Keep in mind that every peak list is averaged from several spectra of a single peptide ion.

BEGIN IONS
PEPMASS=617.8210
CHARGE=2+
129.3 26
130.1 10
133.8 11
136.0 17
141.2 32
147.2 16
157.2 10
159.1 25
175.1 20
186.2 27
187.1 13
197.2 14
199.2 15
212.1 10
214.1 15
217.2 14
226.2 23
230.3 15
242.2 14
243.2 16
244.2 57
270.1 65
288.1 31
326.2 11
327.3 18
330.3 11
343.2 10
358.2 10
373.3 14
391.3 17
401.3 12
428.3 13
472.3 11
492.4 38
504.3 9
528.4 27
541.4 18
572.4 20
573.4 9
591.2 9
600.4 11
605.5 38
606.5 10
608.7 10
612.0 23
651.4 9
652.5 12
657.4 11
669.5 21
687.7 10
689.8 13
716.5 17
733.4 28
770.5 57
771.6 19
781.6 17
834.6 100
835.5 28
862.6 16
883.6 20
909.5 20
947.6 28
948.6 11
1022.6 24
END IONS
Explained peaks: 147.2: y1 +K, 244.2: y2 +P, 391.3: y3 +M(ox), 492.4: y4 +T, 605.5: y5 +L, 733.4: y6 +Q, 834.6: y7 +T, 947.6: y8 +I, 159.1: b2 +AS, 288.1: b3 +E, 401.3: b4 +I, 226.2: y2-H2O, 141.2: b2-H2O, 270.1: b3-H2O, 373.3: a4 or y3-H2O, 608.7: precursor-H2O 2+, 606.5: y5 isotope, 835.5: y7 isotope, 948.6: y8 isotope
ID: ASEITQLTM(ox)PK 99%
Modifications: oxidation on M9; Formula: C52H91N13O19S; Monoisotopic mass: 1233.6275 Da; Intensity explained: 45%; Bonds covered: 9 of 10

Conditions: The analysed material came from Zea mays. Fragment ions were generated by HCD. MS2 resolution: low (0.5 m/z tolerance).